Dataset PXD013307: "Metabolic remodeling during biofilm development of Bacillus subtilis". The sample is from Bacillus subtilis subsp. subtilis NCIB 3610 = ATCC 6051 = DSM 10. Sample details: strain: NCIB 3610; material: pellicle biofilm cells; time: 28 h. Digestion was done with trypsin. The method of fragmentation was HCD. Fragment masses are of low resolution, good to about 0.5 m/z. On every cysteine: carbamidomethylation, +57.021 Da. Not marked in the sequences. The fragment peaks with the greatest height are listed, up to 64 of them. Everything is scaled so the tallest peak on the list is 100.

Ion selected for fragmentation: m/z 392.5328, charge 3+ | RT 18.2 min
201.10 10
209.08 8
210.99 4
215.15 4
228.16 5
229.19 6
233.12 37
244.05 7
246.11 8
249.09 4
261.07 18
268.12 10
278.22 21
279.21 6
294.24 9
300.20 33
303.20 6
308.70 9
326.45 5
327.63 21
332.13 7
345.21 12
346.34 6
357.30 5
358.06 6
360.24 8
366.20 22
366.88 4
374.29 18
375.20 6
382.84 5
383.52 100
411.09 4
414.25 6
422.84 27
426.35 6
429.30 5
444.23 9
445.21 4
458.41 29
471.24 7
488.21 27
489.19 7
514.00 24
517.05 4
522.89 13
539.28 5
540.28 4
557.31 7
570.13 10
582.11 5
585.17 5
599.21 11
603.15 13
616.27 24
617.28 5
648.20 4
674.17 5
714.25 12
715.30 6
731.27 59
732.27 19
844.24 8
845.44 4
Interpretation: MEAIDQNARK
Confidence: 99%
Could also be: none found
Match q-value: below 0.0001; From protein: Cystathionine gamma-lyase (mccB, O05394); Residues: 249-258; Species: Bacillus subtilis; Precursor neutral mass: 1174.577 Da; Residues the ladder does not order: R9-K10
Annotated peaks:
| m/z | ion |
|---|---|
| 303.20 | y2+ +RK |
| 374.29 | y3+ +A |
| 488.21 | y4+ +N |
| 616.27 | y5+ +Q |
| 308.70 | y5++ |
| 731.27 | y6+ +D |
| 366.20 | y6++ |
| 422.84 | y7++ +I |
| 458.41 | y8++ +A |
| 522.89 | y9++ +E |
| 261.07 | b2+ +ME |
| 332.13 | b3+ +A |
| 471.24 | y4-NH3+ |
| 599.21 | y5-NH3+ |
| 714.25 | y6-NH3+ |
| 233.12 | a2+ |
| 375.20 | y3+ M+1 |
| 489.19 | y4+ M+1 |
| 617.28 | y5+ M+1 |
| 715.30 | y6-NH3+ M+1 |
| 732.27 | y6+ M+1 |